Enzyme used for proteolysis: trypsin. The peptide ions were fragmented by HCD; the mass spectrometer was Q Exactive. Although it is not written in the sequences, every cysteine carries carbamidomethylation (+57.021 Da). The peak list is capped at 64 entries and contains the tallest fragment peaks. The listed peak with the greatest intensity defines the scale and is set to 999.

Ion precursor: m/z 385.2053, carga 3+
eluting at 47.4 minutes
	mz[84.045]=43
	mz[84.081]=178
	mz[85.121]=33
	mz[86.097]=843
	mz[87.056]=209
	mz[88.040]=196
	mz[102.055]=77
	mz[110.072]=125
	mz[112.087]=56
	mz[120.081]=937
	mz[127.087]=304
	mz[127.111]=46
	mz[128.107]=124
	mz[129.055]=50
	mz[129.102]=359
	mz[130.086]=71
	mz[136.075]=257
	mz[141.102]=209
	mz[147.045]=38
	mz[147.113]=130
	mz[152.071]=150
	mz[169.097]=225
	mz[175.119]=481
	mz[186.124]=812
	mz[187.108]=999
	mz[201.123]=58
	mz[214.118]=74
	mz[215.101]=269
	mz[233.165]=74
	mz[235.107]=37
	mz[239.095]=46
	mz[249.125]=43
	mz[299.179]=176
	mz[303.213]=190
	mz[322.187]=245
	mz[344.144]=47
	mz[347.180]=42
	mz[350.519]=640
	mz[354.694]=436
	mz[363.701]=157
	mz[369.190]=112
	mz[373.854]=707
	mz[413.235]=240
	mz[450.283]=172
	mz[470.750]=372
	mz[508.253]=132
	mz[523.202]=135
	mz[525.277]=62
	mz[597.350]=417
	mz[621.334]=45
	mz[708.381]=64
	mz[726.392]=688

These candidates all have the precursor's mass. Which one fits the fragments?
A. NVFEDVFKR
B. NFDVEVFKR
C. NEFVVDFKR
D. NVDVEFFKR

Result: D, NVDVEFFKR. Matched fragment ions of the b and y series: 5 for A, 3 for B, 3 for C and 10 for D.

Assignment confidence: 0.99
Fragment assignments: 175.119 (y1); 303.213 (y2); 450.283 (y3); 597.350 (y4); 299.179 (y4^2+); 726.392 (y5); 363.701 (y5^2+); 413.235 (y6^2+); 470.750 (y7^2+); 214.118 (b2); 708.381 (y5-18); 354.694 (y5-18^2+); 87.056 (a1); 186.124 (a2); 187.108 (VD-28 internal); 215.101 (VD internal); 344.144 (DVE internal); 84.045 (Imm-E-18); 84.081 (Imm-K-17); 88.040 (Imm-D); 102.055 (Imm-E); 112.087 (Imm-R-17); 120.081 (Imm-F)